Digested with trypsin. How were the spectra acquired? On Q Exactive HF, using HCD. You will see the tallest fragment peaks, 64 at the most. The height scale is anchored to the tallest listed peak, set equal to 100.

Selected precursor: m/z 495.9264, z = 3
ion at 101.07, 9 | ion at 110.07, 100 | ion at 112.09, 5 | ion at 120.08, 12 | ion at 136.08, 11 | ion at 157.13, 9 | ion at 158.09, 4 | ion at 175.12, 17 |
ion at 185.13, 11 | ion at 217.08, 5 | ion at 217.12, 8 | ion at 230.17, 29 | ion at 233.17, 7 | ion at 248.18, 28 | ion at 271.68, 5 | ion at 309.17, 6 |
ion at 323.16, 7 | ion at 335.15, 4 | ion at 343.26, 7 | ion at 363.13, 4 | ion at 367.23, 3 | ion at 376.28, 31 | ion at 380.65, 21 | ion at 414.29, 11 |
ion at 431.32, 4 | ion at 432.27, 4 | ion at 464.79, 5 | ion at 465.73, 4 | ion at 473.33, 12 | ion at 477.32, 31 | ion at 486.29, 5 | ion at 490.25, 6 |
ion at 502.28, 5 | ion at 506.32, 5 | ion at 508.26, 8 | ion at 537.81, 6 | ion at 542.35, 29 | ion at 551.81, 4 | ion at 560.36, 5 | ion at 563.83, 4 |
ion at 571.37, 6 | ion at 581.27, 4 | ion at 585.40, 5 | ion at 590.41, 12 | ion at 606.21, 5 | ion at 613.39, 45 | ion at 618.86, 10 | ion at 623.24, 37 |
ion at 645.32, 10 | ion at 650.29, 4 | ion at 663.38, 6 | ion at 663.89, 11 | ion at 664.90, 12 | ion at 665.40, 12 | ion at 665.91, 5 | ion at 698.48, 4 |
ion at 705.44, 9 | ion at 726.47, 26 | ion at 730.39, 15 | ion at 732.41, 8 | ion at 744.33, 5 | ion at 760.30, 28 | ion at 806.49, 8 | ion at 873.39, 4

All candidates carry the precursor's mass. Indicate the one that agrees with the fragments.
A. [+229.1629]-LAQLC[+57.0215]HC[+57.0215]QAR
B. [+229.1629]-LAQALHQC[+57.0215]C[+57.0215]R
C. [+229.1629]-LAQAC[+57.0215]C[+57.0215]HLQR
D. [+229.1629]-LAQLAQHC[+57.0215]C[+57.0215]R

[+229.1629]-LAQALHQC[+57.0215]C[+57.0215]R (B). The number of matched b and y ions is 4 for A, 12 for B, 6 for C and 8 for D.

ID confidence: high, 99%
Ion assignments: 175.12 = y1, 335.15 = y2, 623.24 = y4, 760.30 = y5, 380.65 = y5^2, 873.39 = y6, 343.26 = b1, 414.29 = b2, 542.35 = b3, 613.39 = b4, 726.47 = b5, 432.27 = b6^2, 158.09 = y1-17, 606.21 = y4-17, 698.48 = a5, 490.25 = precursor-17^3, 157.13 = AL-28 internal, 185.13 = AL internal, 101.07 = Imm-Q, 110.07 = Imm-H, 112.09 = Imm-R-17, 230.17 = whole tag